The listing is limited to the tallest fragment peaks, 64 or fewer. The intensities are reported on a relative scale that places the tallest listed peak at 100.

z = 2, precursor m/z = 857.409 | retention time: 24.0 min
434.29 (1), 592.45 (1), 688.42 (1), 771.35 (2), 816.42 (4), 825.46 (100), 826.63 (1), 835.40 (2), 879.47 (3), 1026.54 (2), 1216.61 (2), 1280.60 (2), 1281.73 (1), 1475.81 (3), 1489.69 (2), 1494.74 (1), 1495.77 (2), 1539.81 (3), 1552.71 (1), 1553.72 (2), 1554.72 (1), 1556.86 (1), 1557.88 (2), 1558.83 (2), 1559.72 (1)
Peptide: (tmtpro)-EGTGTEM(ox)PMIGDR - 90%
Modifications: a TMTpro tag on the N-terminus and oxidation on M7; Intensity explained: 8%; Bonds covered: 4 of 12; Protein match: Peptidyl-prolyl cis-trans isomerase FKBP4 (FKBP4, Q02790); Residues: 40-52; Protein's organism: Homo sapiens; Measured neutral mass: 1712.803 Da; Residues the ladder does not order: G2-E6, P8-D12
Peak assignments: 434.29 is b1+; 879.47 is b6+; 1026.54 is b7+; 1280.60 is y12+; 1281.73 is y12+ M+1; 1539.81 is b12+

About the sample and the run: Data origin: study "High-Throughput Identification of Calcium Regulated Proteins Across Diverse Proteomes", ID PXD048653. The sample originates from Homo sapiens. The sample: strain: HEK293T; material: cell lysate, soluble fraction after heating; treatment: thermal gradient 42-62 °C (PISA); fraction: 3. Digestion of the proteins employed trypsin. Fragmentation by CID; spectra measured on Orbitrap Eclipse. Low-resolution MS/MS; allow 0.5 m/z on fragment masses.